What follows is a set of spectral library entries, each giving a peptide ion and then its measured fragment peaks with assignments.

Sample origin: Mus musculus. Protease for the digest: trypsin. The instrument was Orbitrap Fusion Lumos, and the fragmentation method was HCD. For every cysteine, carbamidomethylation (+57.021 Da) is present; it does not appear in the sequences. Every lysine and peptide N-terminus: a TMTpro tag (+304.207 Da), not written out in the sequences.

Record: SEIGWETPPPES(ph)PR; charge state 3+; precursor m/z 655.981
110.071 , 52
112.051 , 35
120.081 , 39
136.062 , 107
136.076 , 63
152.057 , 100
153.102 , 26
155.082 , 40
159.092 , 611 <imm(W)>
167.081 , 74
169.097 , 26
171.113 , 78 <int IG>
175.119 , 75 <y1>
178.368 , 39
178.374 , 85
181.061 , 25
181.097 , 66 <int TP-H2O>
185.092 , 48
187.086 , 64
195.076 , 51
195.113 , 51 <int PP>
199.071 , 58
199.108 , 47 <int TP>
213.087 , 95 <int ET-H2O>
216.113 , 74 <int GW-CO>
226.082 , 30
230.170 , 128
231.098 , 26 <int ET>
233.180 , 33
241.082 , 43
244.093 , 32
244.108 , 134 <int GW>
255.145 , 47 <y2-NH3>
264.134 , 78
272.172 , 524 <y2>
305.214 , 156 <intact tag>
323.225 , 60
332.674 , 126 <y6-H3PO4^2+>
333.136 , 44 <y5^2+>
341.193 , 47 <y3-H3PO4>
381.200 , 93 <y7-H3PO4^2+>
381.663 , 223 <y6^2+>
388.288 , 120
392.246 , 128 <b1>
393.177 , 89
404.283 , 109
420.243 , 27
430.189 , 99 <y7^2+>
433.273 , 48
439.240 , 39
442.273 , 26
451.320 , 182
470.235 , 55 <y4-H3PO4>
490.230 , 122
493.294 , 74 <a2>
498.231 , 32
503.278 , 34 <b2-H2O>
520.286 , 33
521.289 , 470 <b2>
523.287 , 36
547.342 , 29
548.372 , 80
558.319 , 29
562.351 , 35
567.288 , 258 <y5-H3PO4>
579.809 , 50
585.298 , 30
604.309 , 26
606.377 , 109 <a3>
615.888 , 52
634.372 , 335 <b3>
647.314 , 44
664.341 , 416 <y6-H3PO4>
665.265 , 141 <y5>
673.383 , 46 <b4-H2O>
676.431 , 38
682.352 , 49
690.393 , 50
691.394 , 999 <b4>
719.375 , 33
744.366 , 27
748.416 , 29
760.412 , 47
761.393 , 674 <y7-H3PO4>
762.317 , 272 <y6>
779.404 , 102
818.415 , 60
839.475 , 31
849.476 , 159 <a5>
859.370 , 162 <y7>
862.440 , 137 <y8-H3PO4>
877.468 , 285 <b5>
973.474 , 61
978.519 , 38 <a6>
991.481 , 63 <y9-H3PO4>
1006.515 , 171 <b6>
1058.636 , 30
1089.549 , 52 <b7-H2O>
1107.558 , 38 <b7>
1151.640 , 41
Confidence in the match: 0.99